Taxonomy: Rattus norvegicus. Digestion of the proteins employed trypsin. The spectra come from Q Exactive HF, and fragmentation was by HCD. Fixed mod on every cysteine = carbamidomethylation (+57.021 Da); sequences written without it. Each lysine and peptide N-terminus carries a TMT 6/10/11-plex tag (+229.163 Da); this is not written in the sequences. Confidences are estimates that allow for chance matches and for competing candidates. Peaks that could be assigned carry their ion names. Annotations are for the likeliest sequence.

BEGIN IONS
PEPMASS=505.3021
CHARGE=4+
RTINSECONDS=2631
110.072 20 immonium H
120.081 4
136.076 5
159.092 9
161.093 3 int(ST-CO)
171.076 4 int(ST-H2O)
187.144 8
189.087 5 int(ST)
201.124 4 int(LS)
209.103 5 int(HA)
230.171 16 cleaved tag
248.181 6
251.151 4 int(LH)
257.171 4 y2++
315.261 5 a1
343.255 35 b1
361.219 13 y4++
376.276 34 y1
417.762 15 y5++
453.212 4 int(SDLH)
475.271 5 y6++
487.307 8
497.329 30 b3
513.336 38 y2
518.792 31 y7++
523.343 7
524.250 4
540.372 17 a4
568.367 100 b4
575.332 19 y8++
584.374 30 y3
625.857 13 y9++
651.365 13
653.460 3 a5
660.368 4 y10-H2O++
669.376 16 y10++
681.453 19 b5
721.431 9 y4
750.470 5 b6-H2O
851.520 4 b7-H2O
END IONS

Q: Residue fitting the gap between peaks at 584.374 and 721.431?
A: The two peaks differ by 137.057; this matches histidine (H), residue mass 137.059.

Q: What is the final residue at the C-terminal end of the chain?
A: Lysine (K).

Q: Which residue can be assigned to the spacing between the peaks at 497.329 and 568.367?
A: Measured gap 71.038 versus residue mass 71.037: a match to alanine (A).

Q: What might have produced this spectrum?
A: LPGALSTLSDLHAHK - 99%

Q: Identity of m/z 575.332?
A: Ion y8++ is the peak at m/z 575.332: the last 8 residues (LSDLHAHK), charge 2+.